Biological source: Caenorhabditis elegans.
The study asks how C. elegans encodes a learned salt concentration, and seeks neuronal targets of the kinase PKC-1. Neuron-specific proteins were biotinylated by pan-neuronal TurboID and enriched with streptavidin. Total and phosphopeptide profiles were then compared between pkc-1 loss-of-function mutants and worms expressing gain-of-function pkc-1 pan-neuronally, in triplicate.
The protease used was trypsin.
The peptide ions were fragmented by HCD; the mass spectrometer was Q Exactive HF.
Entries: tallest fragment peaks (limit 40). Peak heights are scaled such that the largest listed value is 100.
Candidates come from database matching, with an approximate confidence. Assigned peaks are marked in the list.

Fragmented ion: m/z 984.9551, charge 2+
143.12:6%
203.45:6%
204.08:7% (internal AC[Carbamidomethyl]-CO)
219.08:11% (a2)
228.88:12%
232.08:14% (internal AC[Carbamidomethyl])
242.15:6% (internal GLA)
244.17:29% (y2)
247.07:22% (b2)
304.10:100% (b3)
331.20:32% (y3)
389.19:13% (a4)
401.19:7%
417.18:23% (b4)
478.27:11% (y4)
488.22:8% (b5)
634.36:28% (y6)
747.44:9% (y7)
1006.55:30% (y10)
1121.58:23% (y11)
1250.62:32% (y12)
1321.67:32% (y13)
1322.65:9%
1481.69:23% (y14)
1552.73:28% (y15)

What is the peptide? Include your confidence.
{"DMGLAC[Carbamidomethyl]AEDGTTLGVFSPK": 0.99}

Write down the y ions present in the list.
y2, y3, y4, y6, y7, y10, y11, y12, y13, y14 and y15.

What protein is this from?
Kinesin-like protein unc-104 (unc-104, P23678), residues 444 to 462.